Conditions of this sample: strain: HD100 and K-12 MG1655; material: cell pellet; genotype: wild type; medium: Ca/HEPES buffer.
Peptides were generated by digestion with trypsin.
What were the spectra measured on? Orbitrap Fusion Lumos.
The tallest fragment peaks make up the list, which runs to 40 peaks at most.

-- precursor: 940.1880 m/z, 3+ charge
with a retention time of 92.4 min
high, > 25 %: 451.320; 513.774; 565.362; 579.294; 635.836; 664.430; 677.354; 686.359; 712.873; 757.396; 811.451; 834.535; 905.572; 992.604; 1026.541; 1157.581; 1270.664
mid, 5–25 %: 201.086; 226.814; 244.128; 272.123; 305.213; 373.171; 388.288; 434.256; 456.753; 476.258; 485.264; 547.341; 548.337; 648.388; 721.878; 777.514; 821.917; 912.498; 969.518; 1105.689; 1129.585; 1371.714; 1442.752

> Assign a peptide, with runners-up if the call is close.
(+304.21)-ELTYTGGMITAAEALSAGLVNK(+304.21) (prob. 99%)

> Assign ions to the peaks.
mz,ion
201.086,internal AE
244.128,internal TAA
272.123,internal AAE
305.213,intact tag
373.171,internal TAAE
434.256,b1
451.320,y1
547.341,b2
548.337,y2-NH3
565.362,y2
648.388,b3
664.430,y3
777.514,y4
811.451,b4
834.535,y5
905.572,y6
912.498,b5
969.518,b6
992.604,y7
1026.541,b7
1105.689,y8
1129.585,a8
1157.581,b8
1270.664,b9
1371.714,b10
1442.752,b11

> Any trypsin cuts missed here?
Zero.